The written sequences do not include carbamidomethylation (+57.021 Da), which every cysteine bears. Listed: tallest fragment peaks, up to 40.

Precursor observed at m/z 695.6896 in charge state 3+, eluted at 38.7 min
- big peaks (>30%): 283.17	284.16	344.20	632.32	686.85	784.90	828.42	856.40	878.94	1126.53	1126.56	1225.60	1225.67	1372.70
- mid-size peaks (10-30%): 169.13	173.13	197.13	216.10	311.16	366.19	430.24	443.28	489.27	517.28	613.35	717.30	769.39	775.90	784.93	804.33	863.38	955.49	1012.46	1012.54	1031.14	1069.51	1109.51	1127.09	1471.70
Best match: AGSITSPVFVGGGVSHGATNNR
Chance of being right: 0.99
Modified residues: none | Calculated mass: 2084.0399 Da | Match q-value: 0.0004 | Source protein: Large ribosomal subunit protein uL4 (rplD, P56032) | Protein positions: 73-94 | Taxon: Helicobacter pylori | Neutral mass: 2084.047 Da
Identified fragments: y6 = 632.32 | y7 = 769.39 | y8 = 856.40 | y9 = 955.49 | y10 = 1012.46 | y11 = 1069.51 | y12 = 1126.53 | y13 = 1225.60 | y14 = 1372.70 | y14^2 = 686.85 | y15 = 1471.70 | y16^2 = 784.90 | y17^2 = 828.42 | y18^2 = 878.94 | b3 = 216.10 | b5 = 430.24 | b6 = 517.28 | y12-17 = 1109.51 | y16-18^2 = 775.90 | b4-18 = 311.16 | a6 = 489.27 | int. PV = 197.13 | int. SPV = 284.16 | int. PVF = 344.20

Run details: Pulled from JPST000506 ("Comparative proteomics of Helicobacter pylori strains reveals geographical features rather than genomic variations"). The protease here was trypsin.